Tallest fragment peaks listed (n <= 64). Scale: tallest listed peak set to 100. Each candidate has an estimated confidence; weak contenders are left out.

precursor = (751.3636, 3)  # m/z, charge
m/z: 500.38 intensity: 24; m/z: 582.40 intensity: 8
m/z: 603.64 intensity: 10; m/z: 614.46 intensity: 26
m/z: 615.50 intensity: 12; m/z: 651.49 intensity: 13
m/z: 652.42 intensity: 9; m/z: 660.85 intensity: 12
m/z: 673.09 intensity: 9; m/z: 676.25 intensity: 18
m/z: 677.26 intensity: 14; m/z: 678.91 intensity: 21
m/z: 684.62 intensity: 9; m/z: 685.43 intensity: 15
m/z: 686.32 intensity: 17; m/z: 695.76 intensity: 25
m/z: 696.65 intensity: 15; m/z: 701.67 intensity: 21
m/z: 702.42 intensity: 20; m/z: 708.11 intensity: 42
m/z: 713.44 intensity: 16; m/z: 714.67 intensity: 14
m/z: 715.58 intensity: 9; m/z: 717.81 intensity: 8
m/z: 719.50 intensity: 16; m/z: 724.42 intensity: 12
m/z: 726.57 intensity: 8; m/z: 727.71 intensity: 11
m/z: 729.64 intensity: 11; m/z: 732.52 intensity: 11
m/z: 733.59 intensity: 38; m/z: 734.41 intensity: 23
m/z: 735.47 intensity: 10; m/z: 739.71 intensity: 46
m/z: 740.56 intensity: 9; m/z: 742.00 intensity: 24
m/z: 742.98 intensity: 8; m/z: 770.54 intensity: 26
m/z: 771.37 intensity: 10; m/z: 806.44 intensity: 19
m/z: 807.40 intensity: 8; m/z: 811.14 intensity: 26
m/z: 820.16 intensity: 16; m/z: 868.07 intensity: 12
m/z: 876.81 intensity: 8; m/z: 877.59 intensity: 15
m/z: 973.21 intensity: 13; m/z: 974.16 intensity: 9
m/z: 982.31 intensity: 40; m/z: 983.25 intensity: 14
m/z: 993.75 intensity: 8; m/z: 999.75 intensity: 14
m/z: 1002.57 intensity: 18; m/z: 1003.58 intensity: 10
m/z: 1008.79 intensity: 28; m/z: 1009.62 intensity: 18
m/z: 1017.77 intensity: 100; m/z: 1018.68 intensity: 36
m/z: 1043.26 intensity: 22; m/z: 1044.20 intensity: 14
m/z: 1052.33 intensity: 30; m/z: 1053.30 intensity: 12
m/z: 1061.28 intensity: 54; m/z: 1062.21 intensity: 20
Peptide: SVLTSSGSSPSSSSSNSVNPIASL
How sure: 0.60
Interpreted peaks: y(5) at 500.38, y(6) at 614.46, y(7) at 713.44, b(8) at 719.50, b(9) at 806.44, b(17)++ at 770.54, b(18)++ at 820.16, b(21)++ at 982.31, b(22)++ at 1017.77, b(23)++ at 1061.28, b(16)-H2O++ at 717.81, y(6) iso1 at 615.50, b(9) iso1 at 807.40

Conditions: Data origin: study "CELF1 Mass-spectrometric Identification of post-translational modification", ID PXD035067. Organism: Homo sapiens. The study asks how phosphorylation controls the stability of the RNA-binding protein CELF1 during epithelial-to-mesenchymal transition of breast epithelial cells. GFP-tagged CELF1 was expressed in MCF-10A cells treated with TGF-beta and the proteasome inhibitor MG-132, pulled down with GFP-trap, gel-purified and digested separately with trypsin or chymotrypsin to map post-translational modification sites. The sample: strain: MCF-10A; material: cells, GFP-CELF1 immunoprecipitate gel band; genotype: overexpression of GFP-tagged wild-type CELF1; extract: chymotrypsin digest. Proteins were cut into peptides with chymotrypsin. The measurements used Orbitrap Fusion Lumos as the mass spectrometer and CID for fragmentation. Expect fragment mass errors of up to 0.5 m/z.